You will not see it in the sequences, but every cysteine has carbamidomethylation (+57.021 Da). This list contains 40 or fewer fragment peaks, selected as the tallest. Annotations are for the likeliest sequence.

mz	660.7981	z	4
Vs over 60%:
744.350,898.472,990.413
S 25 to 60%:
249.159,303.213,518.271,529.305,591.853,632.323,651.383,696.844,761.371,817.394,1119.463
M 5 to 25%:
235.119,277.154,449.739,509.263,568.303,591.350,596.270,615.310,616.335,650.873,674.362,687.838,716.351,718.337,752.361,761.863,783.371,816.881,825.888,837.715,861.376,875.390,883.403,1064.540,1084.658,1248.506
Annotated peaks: 303.213: y2 | 529.305: y4 | 616.335: y5 | 898.472: y8 | 449.739: y8 2+ | 518.271: y9 2+ | 632.323: y11 2+ | 696.844: y12 2+ | 761.371: y13 2+ | 825.888: y14 2+ | 883.403: y15 2+ | 837.715: y21 3+ | 615.310: b5 | 744.350: b6 | 875.390: b7 | 990.413: b8 | 1119.463: b9 | 1248.506: b10 | 509.263: y9-H2O 2+ | 687.838: y12-H2O 2+ | 752.361: y13-H2O 2+ | 816.881: y14-H2O 2+ | 716.351: a6 | 235.119: int HP | 596.270: int PNASPE
Proposed peptide: (ac)-SSLREEMDEEELDHPNASPEKR
How sure: fairly high
Also possible: -
Modified residues: acetylation on the N-terminus
Formula: C107H170N32O44S
Error: -5.2 ppm
Share of listed intensity explained: 73%
Bond coverage: 13 of 21
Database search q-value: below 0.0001
From protein: Isoform 2 of Putative pre-mRNA-splicing factor ATP-dependent RNA helicase DHX32 (Dhx32, Q8BZS9-2)
Location: 2-23
Species: Mus musculus
Order not fixed by the main ion series: S2-E5, L12-D13, P15-A17, P19-E20, K21-R22

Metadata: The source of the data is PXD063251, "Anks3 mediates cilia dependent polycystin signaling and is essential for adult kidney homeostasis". Sample from Mus musculus. Recorded for this sample: strain: Pkd1 flox/flox; Pax8rtTA; TetOCre; material: primary kidney cell culture; extract: anti-Anks3 immunoprecipitate, 75 kDa gel band. Protease: trypsin. Analysis was carried out on Q Exactive Plus.